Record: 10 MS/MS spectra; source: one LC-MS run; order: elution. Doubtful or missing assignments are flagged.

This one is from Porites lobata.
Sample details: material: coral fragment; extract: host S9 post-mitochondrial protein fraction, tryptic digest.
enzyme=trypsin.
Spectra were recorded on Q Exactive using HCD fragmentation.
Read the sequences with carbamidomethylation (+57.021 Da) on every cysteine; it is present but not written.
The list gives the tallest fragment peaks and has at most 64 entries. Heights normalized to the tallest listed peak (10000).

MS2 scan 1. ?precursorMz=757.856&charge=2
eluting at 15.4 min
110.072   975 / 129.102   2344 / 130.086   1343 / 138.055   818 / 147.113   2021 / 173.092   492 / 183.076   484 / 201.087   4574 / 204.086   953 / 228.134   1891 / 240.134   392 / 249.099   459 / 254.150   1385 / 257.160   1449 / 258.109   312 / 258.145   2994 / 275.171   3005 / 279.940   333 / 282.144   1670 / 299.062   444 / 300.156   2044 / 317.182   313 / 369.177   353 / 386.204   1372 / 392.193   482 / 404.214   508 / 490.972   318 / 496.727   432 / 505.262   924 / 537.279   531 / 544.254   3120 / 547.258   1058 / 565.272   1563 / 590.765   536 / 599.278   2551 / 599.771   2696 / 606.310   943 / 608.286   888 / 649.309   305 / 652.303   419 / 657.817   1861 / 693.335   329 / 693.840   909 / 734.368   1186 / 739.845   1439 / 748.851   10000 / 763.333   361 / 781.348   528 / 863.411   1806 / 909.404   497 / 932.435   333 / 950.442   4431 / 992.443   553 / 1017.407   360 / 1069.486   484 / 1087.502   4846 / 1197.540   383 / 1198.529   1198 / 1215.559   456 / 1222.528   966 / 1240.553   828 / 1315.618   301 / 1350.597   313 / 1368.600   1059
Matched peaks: no assignments
Peptide call: unassigned
Measured neutral mass: 1513.697 Da

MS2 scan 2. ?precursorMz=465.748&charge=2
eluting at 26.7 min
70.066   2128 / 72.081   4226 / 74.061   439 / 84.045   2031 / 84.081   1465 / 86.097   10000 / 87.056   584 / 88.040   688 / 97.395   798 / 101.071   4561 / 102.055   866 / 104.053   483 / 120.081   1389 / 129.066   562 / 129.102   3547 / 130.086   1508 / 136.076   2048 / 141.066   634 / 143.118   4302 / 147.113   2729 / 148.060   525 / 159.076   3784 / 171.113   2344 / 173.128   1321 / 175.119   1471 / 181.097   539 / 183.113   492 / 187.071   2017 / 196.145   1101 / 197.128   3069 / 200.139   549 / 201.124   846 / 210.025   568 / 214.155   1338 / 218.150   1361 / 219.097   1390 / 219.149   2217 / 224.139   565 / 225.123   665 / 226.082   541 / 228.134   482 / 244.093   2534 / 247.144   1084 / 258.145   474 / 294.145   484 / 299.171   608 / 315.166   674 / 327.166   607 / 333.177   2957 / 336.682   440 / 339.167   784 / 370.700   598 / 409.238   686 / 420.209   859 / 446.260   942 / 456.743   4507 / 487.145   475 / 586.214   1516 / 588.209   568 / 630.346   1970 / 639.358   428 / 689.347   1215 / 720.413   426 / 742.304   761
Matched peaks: [(84.045, "Imm-E-H2O"), (84.081, "Imm-K-NH3"), (86.097, "Imm-L/I"), (87.056, "Imm-N"), (101.071, "a1"), (102.055, "Imm-E"), (129.102, "y1-H2O"), (130.086, "y1-NH3"), (147.113, "y1"), (214.155, "a2"), (224.139, "b2-H2O"), (225.123, "b2-NH3"), (258.145, "y2-H2O"), (315.166, "y3-H2O"), (333.177, "y3"), (339.167, "b3-NH3"), (446.260, "y4"), (456.743, "precursor-H2O^2"), (689.347, "y6")]
Peptide call: QLNEIGEK (85%)
Monoisotopic mass: 929.4818 Da; Intensity explained: 42%; Cleavages seen: 4 of 7; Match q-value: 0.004; Measured neutral mass: 929.481 Da

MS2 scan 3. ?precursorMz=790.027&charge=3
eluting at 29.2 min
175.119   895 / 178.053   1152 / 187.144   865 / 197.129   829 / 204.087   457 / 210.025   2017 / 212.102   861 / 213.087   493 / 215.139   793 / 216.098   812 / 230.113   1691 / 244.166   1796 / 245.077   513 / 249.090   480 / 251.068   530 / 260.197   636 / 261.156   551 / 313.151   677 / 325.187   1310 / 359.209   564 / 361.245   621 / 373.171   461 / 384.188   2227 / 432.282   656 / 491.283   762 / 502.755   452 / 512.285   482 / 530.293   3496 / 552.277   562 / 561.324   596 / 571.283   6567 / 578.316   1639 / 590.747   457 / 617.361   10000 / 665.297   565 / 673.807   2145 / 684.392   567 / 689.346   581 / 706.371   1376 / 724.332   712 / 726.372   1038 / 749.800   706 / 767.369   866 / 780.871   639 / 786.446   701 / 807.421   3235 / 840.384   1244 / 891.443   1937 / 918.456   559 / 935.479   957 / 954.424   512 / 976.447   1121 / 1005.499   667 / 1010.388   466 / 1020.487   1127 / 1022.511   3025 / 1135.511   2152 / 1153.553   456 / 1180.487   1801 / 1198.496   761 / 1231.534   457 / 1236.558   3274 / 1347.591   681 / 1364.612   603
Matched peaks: no assignments
Peptide call: not identified
Measured neutral mass: 2367.059 Da

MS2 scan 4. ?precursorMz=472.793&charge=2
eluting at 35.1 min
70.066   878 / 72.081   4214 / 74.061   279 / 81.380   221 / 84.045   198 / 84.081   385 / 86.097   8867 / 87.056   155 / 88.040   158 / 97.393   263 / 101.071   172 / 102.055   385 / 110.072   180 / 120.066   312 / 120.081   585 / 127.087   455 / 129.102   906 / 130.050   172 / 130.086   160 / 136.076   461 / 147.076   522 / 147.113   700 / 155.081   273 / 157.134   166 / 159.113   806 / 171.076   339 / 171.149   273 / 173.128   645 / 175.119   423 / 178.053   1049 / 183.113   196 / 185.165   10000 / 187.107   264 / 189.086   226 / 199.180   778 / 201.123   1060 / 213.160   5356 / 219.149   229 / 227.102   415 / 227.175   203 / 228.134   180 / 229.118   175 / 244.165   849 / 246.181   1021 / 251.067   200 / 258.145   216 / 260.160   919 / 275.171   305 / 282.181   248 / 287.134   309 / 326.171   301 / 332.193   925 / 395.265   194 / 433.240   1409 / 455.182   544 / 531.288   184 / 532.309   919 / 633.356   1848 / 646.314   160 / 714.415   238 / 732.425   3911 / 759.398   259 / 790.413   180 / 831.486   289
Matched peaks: [(72.081, "Imm-V"), (74.061, "Imm-T"), (84.081, "Imm-K-NH3"), (86.097, "Imm-L/I"), (129.102, "y1-H2O"), (130.086, "y1-NH3"), (147.113, "y1"), (159.113, "internal SV-CO"), (185.165, "a2"), (187.107, "internal SV"), (201.123, "y2-NH3"), (213.160, "b2"), (258.145, "y3-NH3"), (275.171, "y3"), (287.134, "internal TGGA"), (332.193, "y4"), (395.265, "b4-H2O"), (433.240, "y5"), (532.309, "y6"), (714.415, "y8-H2O"), (732.425, "y8"), (831.486, "y9")]
Peptide call: LVISVTGGAK (98%)
Monoisotopic mass: 943.5702 Da; Intensity explained: 71%; Cleavages seen: 7 of 9; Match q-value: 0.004; Measured neutral mass: 943.571 Da

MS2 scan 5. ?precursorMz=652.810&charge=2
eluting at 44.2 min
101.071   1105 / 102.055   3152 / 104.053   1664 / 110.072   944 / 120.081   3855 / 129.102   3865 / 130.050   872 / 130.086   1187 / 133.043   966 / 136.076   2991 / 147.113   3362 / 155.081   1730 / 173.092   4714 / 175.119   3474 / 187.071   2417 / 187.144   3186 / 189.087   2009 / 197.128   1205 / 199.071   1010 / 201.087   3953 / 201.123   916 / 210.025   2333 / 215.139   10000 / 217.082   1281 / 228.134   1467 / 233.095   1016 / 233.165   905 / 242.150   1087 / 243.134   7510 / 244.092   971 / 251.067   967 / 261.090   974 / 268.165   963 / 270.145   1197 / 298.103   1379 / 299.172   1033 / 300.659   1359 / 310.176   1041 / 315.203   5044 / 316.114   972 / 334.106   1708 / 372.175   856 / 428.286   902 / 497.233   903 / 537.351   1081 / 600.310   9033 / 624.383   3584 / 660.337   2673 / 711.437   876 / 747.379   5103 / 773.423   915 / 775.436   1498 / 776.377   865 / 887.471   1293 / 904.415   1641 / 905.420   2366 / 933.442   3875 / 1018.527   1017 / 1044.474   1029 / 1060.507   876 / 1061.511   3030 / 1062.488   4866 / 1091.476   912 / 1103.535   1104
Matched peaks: [(102.055, "Imm-E"), (120.081, "Imm-F"), (175.119, "y1"), (215.139, "a2"), (243.134, "b2"), (298.103, "internal EEG-H2O"), (300.659, "y5^2"), (316.114, "internal EEG"), (372.175, "b3"), (600.310, "y5"), (747.379, "y6"), (933.442, "y8"), (1044.474, "y9-H2O"), (1062.488, "y9")]
Peptide call: LEEGEFPVNDR (80%)
Measured neutral mass: 1303.605 Da

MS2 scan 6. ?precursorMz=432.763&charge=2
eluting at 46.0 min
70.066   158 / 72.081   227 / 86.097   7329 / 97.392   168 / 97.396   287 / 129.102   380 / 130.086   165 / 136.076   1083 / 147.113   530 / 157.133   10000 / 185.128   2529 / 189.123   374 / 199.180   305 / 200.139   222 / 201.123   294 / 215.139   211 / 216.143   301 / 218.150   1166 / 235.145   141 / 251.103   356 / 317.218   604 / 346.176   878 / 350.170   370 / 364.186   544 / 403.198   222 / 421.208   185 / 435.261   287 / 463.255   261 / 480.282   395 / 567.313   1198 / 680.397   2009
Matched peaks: [(72.081, "Imm-V"), (86.097, "Imm-L/I"), (129.102, "y1-H2O"), (130.086, "y1-NH3"), (136.076, "Imm-Y"), (147.113, "y1"), (157.133, "a2"), (185.128, "b2"), (200.139, "y2-H2O"), (201.123, "y2-NH3"), (218.150, "y2"), (251.103, "internal SY"), (317.218, "y3"), (346.176, "internal LSY-H2O"), (350.170, "internal SYV"), (364.186, "internal LSY"), (421.208, "internal SYVA"), (463.255, "y4-NH3"), (480.282, "y4"), (567.313, "y5"), (680.397, "y6")]
Peptide call: AILSYVAK (95%)
Monoisotopic mass: 863.5117 Da; Intensity explained: 93%; Cleavages seen: 6 of 7; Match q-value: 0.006; Measured neutral mass: 863.511 Da

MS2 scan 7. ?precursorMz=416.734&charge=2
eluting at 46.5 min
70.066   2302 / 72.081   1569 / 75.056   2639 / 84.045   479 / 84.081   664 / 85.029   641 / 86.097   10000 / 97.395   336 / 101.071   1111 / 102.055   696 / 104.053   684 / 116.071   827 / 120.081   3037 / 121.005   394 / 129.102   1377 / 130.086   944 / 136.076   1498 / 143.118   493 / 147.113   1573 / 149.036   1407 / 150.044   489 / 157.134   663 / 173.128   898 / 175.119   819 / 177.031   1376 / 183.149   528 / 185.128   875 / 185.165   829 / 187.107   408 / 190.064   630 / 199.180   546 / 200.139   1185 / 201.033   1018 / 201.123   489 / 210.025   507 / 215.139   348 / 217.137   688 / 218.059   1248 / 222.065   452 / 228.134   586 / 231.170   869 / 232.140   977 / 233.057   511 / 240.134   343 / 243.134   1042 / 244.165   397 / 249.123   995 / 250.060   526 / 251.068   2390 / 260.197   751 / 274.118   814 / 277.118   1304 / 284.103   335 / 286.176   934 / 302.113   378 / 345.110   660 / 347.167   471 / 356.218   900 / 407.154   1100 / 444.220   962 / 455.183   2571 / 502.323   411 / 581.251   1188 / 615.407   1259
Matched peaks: [(84.045, "Imm-E-H2O"), (84.081, "Imm-K-NH3"), (86.097, "Imm-L/I"), (102.055, "Imm-E"), (129.102, "y1-H2O"), (130.086, "y1-NH3"), (147.113, "y1"), (190.064, "a2"), (218.059, "b2"), (260.197, "y2"), (356.218, "internal LEL"), (502.323, "y4"), (615.407, "y5")]
Peptide call: GCLELIK (45%)
Measured neutral mass: 831.453 Da

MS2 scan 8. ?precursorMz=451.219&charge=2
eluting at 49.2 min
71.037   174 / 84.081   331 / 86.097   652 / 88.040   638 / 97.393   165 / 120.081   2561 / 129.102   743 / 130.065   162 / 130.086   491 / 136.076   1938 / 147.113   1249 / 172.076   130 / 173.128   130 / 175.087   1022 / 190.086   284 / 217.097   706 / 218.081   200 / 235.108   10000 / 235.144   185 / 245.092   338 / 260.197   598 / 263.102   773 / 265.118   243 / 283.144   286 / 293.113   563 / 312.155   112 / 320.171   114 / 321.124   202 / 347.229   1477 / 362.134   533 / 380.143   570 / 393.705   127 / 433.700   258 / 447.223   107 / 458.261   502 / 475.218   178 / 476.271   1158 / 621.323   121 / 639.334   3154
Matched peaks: [(84.081, "Imm-K-NH3"), (86.097, "Imm-L/I"), (88.040, "a1"), (120.081, "Imm-F"), (129.102, "y1-H2O"), (130.086, "y1-NH3"), (136.076, "Imm-Y"), (147.113, "y1"), (235.108, "a2"), (245.092, "b2-H2O"), (260.197, "y2"), (263.102, "b2"), (265.118, "internal YE-CO"), (293.113, "internal YE"), (320.171, "y5^2"), (347.229, "y3"), (362.134, "internal YES-H2O"), (380.143, "internal YES"), (393.705, "y6^2"), (458.261, "y4-H2O"), (476.271, "y4"), (621.323, "y5-H2O"), (639.334, "y5")]
Peptide call: DFYESLK (95%)
Monoisotopic mass: 900.4229 Da; Intensity explained: 87%; Cleavages seen: 6 of 6; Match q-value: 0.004; Measured neutral mass: 900.423 Da

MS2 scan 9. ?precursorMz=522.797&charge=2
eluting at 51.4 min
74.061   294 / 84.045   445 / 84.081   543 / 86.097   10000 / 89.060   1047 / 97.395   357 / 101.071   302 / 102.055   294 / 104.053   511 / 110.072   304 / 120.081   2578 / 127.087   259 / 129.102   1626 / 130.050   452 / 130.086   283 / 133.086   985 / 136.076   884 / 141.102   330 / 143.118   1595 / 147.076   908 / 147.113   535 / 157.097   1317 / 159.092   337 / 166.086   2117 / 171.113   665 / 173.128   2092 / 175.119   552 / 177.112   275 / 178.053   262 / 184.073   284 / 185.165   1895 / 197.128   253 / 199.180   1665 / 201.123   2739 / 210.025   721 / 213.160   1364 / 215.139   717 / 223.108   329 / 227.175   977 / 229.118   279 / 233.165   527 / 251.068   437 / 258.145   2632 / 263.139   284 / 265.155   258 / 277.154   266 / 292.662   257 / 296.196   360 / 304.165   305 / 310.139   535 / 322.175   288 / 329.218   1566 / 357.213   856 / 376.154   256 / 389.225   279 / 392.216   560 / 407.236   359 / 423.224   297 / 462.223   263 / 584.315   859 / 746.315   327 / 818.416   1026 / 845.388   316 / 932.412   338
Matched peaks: no assignments
Peptide call: unknown
Measured neutral mass: 1043.579 Da

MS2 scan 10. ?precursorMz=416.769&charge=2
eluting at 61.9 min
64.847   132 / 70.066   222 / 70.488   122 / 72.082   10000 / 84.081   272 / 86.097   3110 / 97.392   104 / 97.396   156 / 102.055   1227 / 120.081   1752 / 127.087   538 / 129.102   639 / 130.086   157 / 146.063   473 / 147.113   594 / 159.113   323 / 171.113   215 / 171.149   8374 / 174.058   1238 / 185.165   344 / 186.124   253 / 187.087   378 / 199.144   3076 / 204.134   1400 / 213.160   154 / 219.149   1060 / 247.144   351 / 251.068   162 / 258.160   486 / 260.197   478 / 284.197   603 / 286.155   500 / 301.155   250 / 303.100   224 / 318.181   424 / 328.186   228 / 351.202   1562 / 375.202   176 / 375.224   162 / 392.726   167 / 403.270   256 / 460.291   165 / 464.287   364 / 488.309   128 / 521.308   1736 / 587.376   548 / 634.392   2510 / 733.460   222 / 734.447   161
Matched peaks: [(72.082, "Imm-V"), (84.081, "Imm-K-NH3"), (86.097, "Imm-L/I"), (120.081, "Imm-F"), (129.102, "y1-H2O"), (130.086, "y1-NH3"), (147.113, "y1"), (171.113, "internal IG"), (171.149, "a2"), (185.165, "internal VI-CO"), (186.124, "y2-H2O"), (199.144, "b2"), (204.134, "y2"), (213.160, "internal VI"), (284.197, "internal IGL"), (318.181, "internal GLF"), (351.202, "y3"), (375.202, "internal GLFG"), (464.287, "y4"), (521.308, "y5"), (634.392, "y6"), (733.460, "y7")]
Peptide call: VVIGLFGK (98%)
Monoisotopic mass: 831.5218 Da; Intensity explained: 79%; Cleavages seen: 7 of 7; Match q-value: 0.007; Measured neutral mass: 831.523 Da